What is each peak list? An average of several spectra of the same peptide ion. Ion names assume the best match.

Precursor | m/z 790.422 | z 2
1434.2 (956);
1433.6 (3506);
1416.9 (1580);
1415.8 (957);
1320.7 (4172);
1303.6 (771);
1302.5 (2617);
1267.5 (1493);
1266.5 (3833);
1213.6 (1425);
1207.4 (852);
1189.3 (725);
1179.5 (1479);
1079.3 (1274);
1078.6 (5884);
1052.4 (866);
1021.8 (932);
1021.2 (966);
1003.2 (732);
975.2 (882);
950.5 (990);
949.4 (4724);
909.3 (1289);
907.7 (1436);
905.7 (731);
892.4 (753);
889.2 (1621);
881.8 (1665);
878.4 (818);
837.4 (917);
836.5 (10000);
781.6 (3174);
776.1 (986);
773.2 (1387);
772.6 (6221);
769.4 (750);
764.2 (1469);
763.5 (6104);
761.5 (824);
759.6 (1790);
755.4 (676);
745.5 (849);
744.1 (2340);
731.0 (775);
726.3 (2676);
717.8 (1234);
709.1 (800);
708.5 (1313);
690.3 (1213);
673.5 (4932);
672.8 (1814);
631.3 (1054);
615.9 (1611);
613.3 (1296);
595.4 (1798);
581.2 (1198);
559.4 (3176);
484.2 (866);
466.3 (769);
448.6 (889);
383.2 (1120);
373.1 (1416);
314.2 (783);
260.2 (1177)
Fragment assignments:
* 260.2 = y2+ +LK
* 559.4 = y4+ +WL
* 673.5 = y5+ +N
* 836.5 = y6+ +Y
* 949.4 = y7+ +L
* 1078.6 = y8+ +E
* 1179.5 = y9+ +T
* 1266.5 = y10+ +S
* 690.3 = y11++ +I
* 314.2 = b3+ +EAI
* 631.3 = b6+ +STE
* 1207.4 = b10+
* 1320.7 = b11+ +L
* 1433.6 = b12+ +L
* 383.2 = b4-H2O+
* 484.2 = b5-H2O+
* 613.3 = b6-H2O+
* 1302.5 = b11-H2O+
* 1415.8 = b12-H2O+
* 373.1 = y3+ or a4+
* 726.3 = b7-H2O+ or y12++
* 781.6 = precursor-H2O++
* 837.4 = y6+ 13C
* 950.5 = y7+ 13C
* 1267.5 = y10+ 13C
Likeliest peptide: EAISTELYNWLLK
Posterior probability: 99%
PTMs: none
Calculated mass: 1578.8294 Da
From protein: Pre-mRNA-splicing factor cwf14 (cwf14, O74772)
Protein positions: 68-80
Organism: Schizosaccharomyces pombe
Order not shown by the fragments: E1-A2

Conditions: The sample was obtained from Schizosaccharomyces pombe. Dissociation method: CID. Fragment tolerance: 0.5 m/z.